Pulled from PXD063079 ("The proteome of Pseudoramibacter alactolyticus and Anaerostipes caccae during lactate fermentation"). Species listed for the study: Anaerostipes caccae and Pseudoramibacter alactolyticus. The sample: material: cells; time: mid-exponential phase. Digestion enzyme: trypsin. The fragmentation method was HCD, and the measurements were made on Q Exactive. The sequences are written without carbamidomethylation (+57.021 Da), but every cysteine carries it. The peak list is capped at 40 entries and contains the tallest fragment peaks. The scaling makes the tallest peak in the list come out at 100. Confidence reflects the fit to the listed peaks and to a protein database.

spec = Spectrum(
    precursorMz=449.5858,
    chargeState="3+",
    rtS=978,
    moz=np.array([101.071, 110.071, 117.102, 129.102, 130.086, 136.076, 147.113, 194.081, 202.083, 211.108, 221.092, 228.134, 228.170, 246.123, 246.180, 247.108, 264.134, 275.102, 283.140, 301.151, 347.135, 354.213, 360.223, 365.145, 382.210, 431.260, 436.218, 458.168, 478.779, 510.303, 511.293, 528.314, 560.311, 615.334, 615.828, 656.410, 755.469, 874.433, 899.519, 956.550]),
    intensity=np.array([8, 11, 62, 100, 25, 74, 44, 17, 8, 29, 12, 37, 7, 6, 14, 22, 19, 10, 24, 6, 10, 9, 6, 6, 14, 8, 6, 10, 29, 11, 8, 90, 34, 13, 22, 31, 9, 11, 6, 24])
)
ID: VQYGGSVKPANVK
Estimated confidence: firm
Runners-up: none found
Modified residues: none
Error: +0.1 ppm
Source protein: Triosephosphate isomerase (tpiA, E6MEK9)
Residues: 206-218
Observed mass: 1345.736 Da
Stretches of unproven order: V1-Q2, G4-S6
What each peak is: 147.113: y1 | 246.180: y2 | 360.223: y3 | 431.260: y4 | 528.314: y5 | 656.410: y6 | 755.469: y7 | 956.550: y10 | 478.779: y10++ | 560.311: y11++ | 228.134: b2 | 129.102: y1-H2O | 130.086: y1-NH3 | 228.170: y2-H2O | 511.293: y5-NH3 | 615.334: y12-H2O++ | 615.828: y12-NH3++ | 211.108: b2-NH3 | 202.083: int GGS | 221.092: int YG | 283.140: int PAN | 301.151: int GGSV | 365.145: int YGGS | 382.210: int PANV | 101.071: imm. Q | 136.076: imm. Y